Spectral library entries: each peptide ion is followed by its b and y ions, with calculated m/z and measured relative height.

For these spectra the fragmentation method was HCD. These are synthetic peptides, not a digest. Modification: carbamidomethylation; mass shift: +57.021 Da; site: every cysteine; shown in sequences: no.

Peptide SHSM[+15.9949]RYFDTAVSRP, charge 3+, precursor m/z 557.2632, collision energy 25
"116.071","51" y1
"225.098","684" b2
"312.130","51" b3
"359.204","76" y3
"389.669","63" b6++
"458.272","177" y4
"463.203","190" b7++
"520.716","481" b8++
"528.261","304" y9++
"529.309","127" y5
"571.240","139" b9++
"606.312","25" y10++
"606.759","152" b10++
"630.357","203" y6
"656.293","76" b11++
"679.830","89" y11++
"723.346","1000" y12++
"745.384","89" y7
"777.860","13" b13++
"778.330","25" b6
"892.452","25" y8

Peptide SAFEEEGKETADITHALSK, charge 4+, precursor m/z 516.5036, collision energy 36
"147.113","610" y1
"159.076","1000" b2
"234.145","620" y2
"278.166","250" y5++
"328.690","190" y6++
"347.229","440" y3
"385.232","90" y7++
"418.266","730" y4
"442.745","70" y8++
"478.264","60" y9++
"555.325","640" y5
"656.373","920" y6
"685.867","260" y13++
"750.389","100" y14++
"769.457","320" y7
"814.910","220" y15++
"884.484","440" y8
"955.521","300" y9
"1056.568","390" y10
"1185.611","300" y11

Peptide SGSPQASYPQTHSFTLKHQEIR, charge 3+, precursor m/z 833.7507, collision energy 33
"145.061","70" b2
"175.119","160" y1
"288.203","270" y2
"405.733","50" y6++
"417.246","60" y3
"545.304","120" y4
"629.849","50" y10++
"682.363","370" y5
"698.378","130" y11++
"748.902","120" y12++
"810.458","200" y6
"861.458","1000" y14++
"923.542","50" y7
"942.989","270" y15++
"986.505","250" y16++
"1022.024","560" y17++
"1024.590","160" y8
"1086.053","60" y18++
"1134.580","100" y19++
"1171.658","130" y9
"1258.690","320" y10
"1395.749","130" y11
"1496.797","140" y12
"1721.908","50" y14

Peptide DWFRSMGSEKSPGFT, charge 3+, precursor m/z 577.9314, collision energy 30
"120.066","1000" y1
"267.134","60" y2
"302.114","160" b2
"421.208","130" y4
"508.240","40" y5
"605.283","30" b4
"636.335","130" y6
"642.306","80" y12++
"656.293","90" b11++
"715.840","360" y13++
"733.330","160" b13++
"765.378","30" y7
"823.356","80" b6
"852.410","20" y8
"880.377","60" b7
"909.431","50" y9
"967.409","30" b8
"1096.452","90" b9
"1224.547","10" b10

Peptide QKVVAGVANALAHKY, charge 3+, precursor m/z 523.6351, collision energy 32
"182.081","936" y1
"257.161","97" b2
"259.640","65" y4++
"310.176","871" y2
"316.182","204" y5++
"341.716","140" b7++
"351.700","226" y6++
"356.229","312" b3
"377.235","32" b8++
"408.722","473" y7++
"434.256","161" b9++
"444.240","613" y8++
"447.235","914" y3
"455.298","97" b4
"469.775","97" b10++
"493.775","75" y9++
"522.285","355" y10++
"557.804","731" y11++
"583.356","409" b6
"607.338","538" y12++
"630.365","43" b13++
"631.356","1000" y5
"656.872","441" y13++
"682.425","280" b7
"702.393","785" y6
"720.920","65" y14++
"753.462","151" b8
"816.436","893" y7
"887.473","742" y8
"1043.563","129" y10
"1114.600","194" y11

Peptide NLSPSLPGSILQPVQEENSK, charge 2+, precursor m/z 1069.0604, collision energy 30
"147.113","20" y1
"228.134","400" b2
"234.145","20" y2
"315.166","210" b3
"348.188","60" y3
"412.219","50" b4
"477.230","60" y4
"499.251","50" b5
"606.273","90" y5
"612.335","120" b6
"734.332","150" y6
"763.396","250" y14++
"819.938","100" y15++
"833.400","20" y7
"911.981","110" y17++
"930.453","1000" y8
"955.497","20" y18++
"1058.511","100" y9
"1171.595","230" y10
"1284.679","50" y11
"1371.711","50" y12
"1428.733","60" y13
"1525.786","860" y14
"1725.902","20" y16
"1822.954","30" y17

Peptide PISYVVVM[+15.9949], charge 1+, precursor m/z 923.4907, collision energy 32
"166.053","180" y1
"211.144","390" b2
"265.122","340" y2
"298.176","590" b3
"364.190","100" y3
"461.239","960" b4
"463.258","120" y4
"560.308","1000" b5
"659.376","610" b6
"758.445","60" b7

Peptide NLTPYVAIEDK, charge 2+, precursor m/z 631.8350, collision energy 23
"147.113","10" y1
"228.134","540" b2
"262.140","20" y2
"329.182","320" b3
"391.182","20" y3
"467.748","170" y8++
"504.266","20" y4
"518.271","210" y9++
"575.304","50" y5
"674.372","30" y6
"837.435","30" y7
"934.488","1000" y8
"1035.536","440" y9